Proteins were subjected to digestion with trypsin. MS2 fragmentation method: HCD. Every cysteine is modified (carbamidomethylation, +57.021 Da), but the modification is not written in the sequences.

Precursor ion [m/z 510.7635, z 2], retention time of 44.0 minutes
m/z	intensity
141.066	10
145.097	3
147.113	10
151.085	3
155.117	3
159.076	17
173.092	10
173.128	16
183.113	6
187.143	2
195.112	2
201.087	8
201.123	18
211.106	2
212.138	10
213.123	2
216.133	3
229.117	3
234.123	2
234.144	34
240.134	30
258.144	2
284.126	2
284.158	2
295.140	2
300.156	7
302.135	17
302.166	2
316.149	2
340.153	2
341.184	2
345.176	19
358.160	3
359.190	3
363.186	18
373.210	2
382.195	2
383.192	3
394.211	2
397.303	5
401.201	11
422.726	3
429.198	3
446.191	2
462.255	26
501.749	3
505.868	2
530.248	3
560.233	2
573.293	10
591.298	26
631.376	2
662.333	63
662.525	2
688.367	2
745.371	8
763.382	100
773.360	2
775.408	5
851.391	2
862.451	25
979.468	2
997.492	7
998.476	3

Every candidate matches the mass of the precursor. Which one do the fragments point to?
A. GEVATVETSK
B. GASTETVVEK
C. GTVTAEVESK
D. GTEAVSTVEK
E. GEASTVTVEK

Answer: C, GTVTAEVESK.

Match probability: 99%
Assignments: 147.113 y1; 234.144 y2; 363.186 y3; 462.255 y4; 591.298 y5; 662.333 y6; 763.382 y7; 382.195 y7^2; 862.451 y8; 159.076 b2; 258.144 b3; 359.190 b4; 216.133 y2-H2O; 345.176 y3-H2O; 745.371 y7-H2O; 422.726 y8-H2O^2; 141.066 b2-H2O; 240.134 b3-H2O; 341.184 b4-H2O; 145.097 internal TA-CO; 173.092 internal TA; 173.128 internal TV-CO; 183.113 internal TV-H2O; 201.087 internal AE; 201.123 internal TV; 211.106 internal EV-H2O; 229.117 internal EV; 284.126 internal TAE-H2O; 300.156 internal AEV; 302.135 internal TAE; 316.149 internal VES; 358.160 internal EVE; 373.210 internal TVTA; 401.201 internal VTAE; 429.198 internal AEVE